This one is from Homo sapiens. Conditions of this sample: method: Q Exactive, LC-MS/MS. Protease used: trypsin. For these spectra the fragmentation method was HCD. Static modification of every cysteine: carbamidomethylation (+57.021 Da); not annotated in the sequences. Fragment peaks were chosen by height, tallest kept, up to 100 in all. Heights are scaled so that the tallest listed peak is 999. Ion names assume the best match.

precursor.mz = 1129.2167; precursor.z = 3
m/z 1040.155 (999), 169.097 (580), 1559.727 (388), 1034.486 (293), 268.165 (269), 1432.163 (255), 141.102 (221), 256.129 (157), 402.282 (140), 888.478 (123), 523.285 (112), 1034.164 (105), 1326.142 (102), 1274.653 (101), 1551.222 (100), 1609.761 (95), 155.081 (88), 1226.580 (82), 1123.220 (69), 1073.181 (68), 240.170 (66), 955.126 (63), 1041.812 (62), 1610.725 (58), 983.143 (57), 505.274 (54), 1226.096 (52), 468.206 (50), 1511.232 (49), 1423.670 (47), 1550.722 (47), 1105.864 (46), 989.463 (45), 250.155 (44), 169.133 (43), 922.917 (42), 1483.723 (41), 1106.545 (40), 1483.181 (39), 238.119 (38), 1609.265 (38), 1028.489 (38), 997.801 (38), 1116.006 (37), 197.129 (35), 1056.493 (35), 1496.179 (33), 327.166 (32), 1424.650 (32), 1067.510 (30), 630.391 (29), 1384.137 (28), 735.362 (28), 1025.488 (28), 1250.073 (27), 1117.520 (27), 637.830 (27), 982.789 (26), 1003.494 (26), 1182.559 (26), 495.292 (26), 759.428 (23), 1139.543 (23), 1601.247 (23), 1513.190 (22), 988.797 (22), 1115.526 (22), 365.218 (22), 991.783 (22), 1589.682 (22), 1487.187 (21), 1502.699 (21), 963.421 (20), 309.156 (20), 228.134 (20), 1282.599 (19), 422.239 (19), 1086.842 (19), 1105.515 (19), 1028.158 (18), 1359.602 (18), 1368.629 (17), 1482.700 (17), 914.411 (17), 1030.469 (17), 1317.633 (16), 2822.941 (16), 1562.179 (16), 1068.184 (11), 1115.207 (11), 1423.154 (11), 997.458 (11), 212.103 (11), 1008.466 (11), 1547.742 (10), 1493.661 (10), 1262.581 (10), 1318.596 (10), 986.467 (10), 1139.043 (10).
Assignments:
mz,ion
141.102,a2
155.081,int PG
169.097,b2
169.133,int PV-CO
197.129,int PV
228.134,int VQ
238.119,int PGT-H2O
240.170,a3
250.155,b3-H2O
256.129,int PGT
268.165,b3
365.218,b4
402.282,y3
422.239,b5
468.206,int PGTPD
495.292,a6
505.274,b6-H2O
523.285,b6
630.391,y5
637.830,y11^2
735.362,b8
759.428,y6
888.478,y7
986.467,y8-NH3
1003.494,y8
1040.155,y30^3
1056.493,b22^2
1073.181,y31^3
1123.220,precursor-H2O^3
1139.043,y21^2
1139.543,y21^2 isotope
1182.559,y22^2
1226.096,y23^2
1274.653,y11
1317.633,y25-NH3^2
1326.142,y25^2
1423.154,y27-H2O^2
1423.670,y27-NH3^2
1432.163,y27^2
1482.700,y28^2
1502.699,y29-NH3^2
1511.232,y29^2
1547.742,y14
1550.722,y30-H2O^2
1551.222,y30-NH3^2
1559.727,y30^2
1609.265,y31^2
1609.761,y31^2 isotope
Proposed sequence: APVPGTPDSLSSGSSRDVQGTDASLDEELDRVK [0.99]
Modified residues: none
Formula: C139H229N41O57
Calculated mass: 3384.6281 Da
Precursor error: +0.1 ppm
Intensity explained: 73%
Cleavages seen: 16 of 32